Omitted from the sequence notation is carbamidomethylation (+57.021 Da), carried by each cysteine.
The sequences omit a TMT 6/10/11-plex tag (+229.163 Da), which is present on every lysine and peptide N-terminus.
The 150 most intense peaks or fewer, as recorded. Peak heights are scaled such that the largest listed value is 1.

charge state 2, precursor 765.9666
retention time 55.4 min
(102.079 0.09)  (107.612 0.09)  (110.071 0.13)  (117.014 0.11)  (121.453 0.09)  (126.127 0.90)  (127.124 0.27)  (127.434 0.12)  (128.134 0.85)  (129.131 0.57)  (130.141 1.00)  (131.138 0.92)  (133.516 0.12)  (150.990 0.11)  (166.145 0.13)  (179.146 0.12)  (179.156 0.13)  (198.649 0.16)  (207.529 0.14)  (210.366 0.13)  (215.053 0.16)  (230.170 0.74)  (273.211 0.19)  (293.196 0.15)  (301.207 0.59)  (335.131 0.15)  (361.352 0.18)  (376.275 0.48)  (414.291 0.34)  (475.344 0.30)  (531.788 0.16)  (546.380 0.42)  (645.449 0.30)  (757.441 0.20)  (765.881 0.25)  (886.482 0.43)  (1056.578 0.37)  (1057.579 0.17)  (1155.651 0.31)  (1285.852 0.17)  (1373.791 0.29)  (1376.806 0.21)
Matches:
1. AINTQEVAVK | confident, 99%
Modifications: only the fixed ones | Precursor mass error: +0.2 ppm | Explained intensity: 73% | Bond coverage: 7 of 9 | Protein: Huntingtin interacting protein 1 (HIP1, A0ABI7WAI4) | Protein positions: 47-56 | Residues the ladder does not order: N3-Q5
Marked peaks: 126.127 -> reporter, 127.124 -> reporter, 128.134 -> reporter, 129.131 -> reporter, 130.141 -> reporter, 131.138 -> reporter, 230.170 -> whole tag, 273.211 -> a1, 301.207 -> b1, 376.275 -> y1, 414.291 -> b2, 475.344 -> y2, 546.380 -> y3, 645.449 -> y4, 757.441 -> b5, 886.482 -> b6, 1056.578 -> b8, 1057.579 -> b8+i, 1155.651 -> b9

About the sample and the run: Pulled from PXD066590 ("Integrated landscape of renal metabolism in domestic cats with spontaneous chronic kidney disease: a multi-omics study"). Organism: Felis catus. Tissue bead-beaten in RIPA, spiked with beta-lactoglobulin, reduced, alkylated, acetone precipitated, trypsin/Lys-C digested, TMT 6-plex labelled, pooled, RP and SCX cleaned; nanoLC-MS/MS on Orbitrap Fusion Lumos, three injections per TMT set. Experimental condition: material: kidney cortex. enzyme=trypsin. Instrument of acquisition: Orbitrap Fusion Lumos.